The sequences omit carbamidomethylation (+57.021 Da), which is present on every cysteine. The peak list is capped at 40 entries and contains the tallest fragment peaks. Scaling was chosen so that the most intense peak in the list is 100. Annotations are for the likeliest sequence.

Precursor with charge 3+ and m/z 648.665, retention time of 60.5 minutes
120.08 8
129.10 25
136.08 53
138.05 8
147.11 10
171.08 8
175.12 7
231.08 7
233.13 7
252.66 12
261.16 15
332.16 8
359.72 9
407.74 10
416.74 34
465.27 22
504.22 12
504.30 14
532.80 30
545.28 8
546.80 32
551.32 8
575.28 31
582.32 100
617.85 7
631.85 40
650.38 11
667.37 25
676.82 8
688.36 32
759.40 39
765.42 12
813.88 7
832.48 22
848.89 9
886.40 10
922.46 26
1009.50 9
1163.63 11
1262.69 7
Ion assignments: {"120.08": "imm. F", "129.10": "y1-H2O", "147.11": "y1", "551.32": "y5", "650.38": "y6", "765.42": "y7"}
Proposed peptide: QMLKEM[Oxidation]TSTIDVGLSFK
Match probability: 65%
Alternatives: QM[Oxidation]LKEMTSTIDVGLSFK 25%
Positional isomers that this scan does not fully resolve.
Taxon: Dicentrarchus labrax | Measured neutral mass: 1942.973 Da

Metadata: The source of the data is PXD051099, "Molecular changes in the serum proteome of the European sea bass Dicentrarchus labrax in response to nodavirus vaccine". Sample: Dicentrarchus labrax. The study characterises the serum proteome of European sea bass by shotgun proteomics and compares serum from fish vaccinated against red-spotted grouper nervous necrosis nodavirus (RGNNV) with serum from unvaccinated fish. The sample: material: blood serum. Proteins were cut into peptides with trypsin. The peptides were measured on Orbitrap Exploris 480.